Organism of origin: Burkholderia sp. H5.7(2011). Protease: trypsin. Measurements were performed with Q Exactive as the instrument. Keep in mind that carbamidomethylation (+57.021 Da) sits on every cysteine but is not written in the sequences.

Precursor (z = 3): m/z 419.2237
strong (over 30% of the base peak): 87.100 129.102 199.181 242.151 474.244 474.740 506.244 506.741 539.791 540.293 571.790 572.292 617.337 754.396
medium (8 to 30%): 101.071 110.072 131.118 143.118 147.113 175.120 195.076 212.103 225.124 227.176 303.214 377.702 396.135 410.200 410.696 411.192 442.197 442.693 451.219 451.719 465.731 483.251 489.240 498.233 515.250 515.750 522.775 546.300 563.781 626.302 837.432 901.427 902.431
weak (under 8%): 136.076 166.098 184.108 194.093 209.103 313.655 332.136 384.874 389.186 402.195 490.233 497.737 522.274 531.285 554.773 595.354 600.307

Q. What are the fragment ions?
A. 147.113 y1 +K, 303.214 y2 +R, 546.300 y4 +NE, 617.337 y5 +A, 754.396 y6 +H, 377.702 y6++, 901.427 y7 +M[+15.9949], 451.219 y7++, 515.250 y8++ +Q, 571.790 y9++ +L, 227.176 b2 +IL, 129.102 y1-H2O, 600.307 y5-NH3, 837.432 y7-CH4SO, 483.251 y8-CH4SO++, 506.244 y8-H2O++, 506.741 y8-NH3++, 539.791 y9-CH4SO++, 199.181 a2, 389.186 int(LQM[+15.9949]), 101.071 imm(Q), 110.072 imm(H), 451.719 y7++ M+1, 515.750 y8++ M+1, 902.431 y7 M+1

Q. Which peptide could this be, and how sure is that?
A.
1. ILQM[+15.9949]HANERK [confident, 99%]